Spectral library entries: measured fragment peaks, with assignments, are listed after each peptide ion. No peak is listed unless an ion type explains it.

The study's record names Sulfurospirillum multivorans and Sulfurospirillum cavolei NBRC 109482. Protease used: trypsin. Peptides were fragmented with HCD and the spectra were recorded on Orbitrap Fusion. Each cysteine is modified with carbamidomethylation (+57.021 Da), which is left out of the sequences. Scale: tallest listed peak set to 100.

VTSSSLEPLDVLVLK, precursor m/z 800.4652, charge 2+
129.102;5 (y1-H2O)
147.113;7 (y1)
173.128;24 (a2)
183.113;12 (b2-H2O)
201.123;26 (b2)
260.197;9 (y2)
270.145;19 (b3-H2O)
312.155;5 (int SLE-H2O)
326.171;8 (int PLD)
330.166;6 (int SLE)
357.177;13 (b4-H2O)
359.265;8 (y3)
425.240;9 (int PLDV)
444.209;6 (b5-H2O)
448.794;5 (y8²⁺)
472.350;10 (y4)
538.324;14 (int PLDVL)
557.293;5 (b6-H2O)
571.418;10 (y5)
637.393;14 (int PLDVLV)
896.582;100 (y8)
1007.614;9 (y9-H2O)
1025.625;44 (y9)
1138.709;20 (y10)
1225.742;14 (y11)
1312.774;10 (y12)
1399.806;16 (y13)
How sure: 99%

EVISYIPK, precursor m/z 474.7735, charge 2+
129.102;13 (y1-H2O)
130.086;6 (y1-NH3)
136.076;11 (Y immonium)
147.113;18 (y1)
201.124;49 (a2)
211.108;7 (b2-H2O)
226.155;12 (y2-H2O)
229.118;12 (b2)
244.166;100 (y2)
251.103;8 (int SY)
324.192;5 (b3-H2O)
346.176;12 (int ISY-H2O)
357.250;10 (y3)
364.187;10 (int ISY)
411.224;5 (b4-H2O)
520.314;8 (y4)
607.346;45 (y5)
720.430;20 (y6)
How sure: 99%